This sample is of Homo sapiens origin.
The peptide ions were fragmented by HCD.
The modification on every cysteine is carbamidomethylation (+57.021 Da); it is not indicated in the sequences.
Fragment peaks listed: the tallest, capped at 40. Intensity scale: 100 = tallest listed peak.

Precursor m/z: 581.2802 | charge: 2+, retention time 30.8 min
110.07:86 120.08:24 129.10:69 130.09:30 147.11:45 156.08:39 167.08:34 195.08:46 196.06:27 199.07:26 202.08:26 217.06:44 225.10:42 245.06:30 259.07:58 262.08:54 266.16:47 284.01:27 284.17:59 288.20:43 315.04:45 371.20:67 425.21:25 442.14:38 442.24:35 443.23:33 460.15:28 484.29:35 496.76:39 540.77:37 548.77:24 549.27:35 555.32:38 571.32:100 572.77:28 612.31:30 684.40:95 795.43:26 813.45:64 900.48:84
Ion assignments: 147.11 (y1 +K) | 284.17 (y2 +H) | 371.20 (y3 +S) | 484.29 (y4 +L) | 571.32 (y5 +S) | 684.40 (y6 +L) | 813.45 (y7 +E) | 900.48 (y8 +S) | 262.08 (b2 +M[Oxidation]N) | 129.10 (y1-H2O) | 130.09 (y1-NH3) | 266.16 (y2-H2O) | 795.43 (y7-H2O) | 245.06 (b2-NH3) | 460.15 (b4-H2O) | 572.77 (prec-NH3^2) | 202.08 (int(NS)) | 225.10 (int(SH)) | 425.21 (int(SLSH)) | 110.07 (imm(H))
Best match: M[Oxidation]NSELSLSHK
Certainty: very high
Chemical formula: C47H80N14O18S
Mass error: -3.2 ppm
Precursor neutral mass: 1160.546 Da
Residues whose order the peaks leave open: M1-N2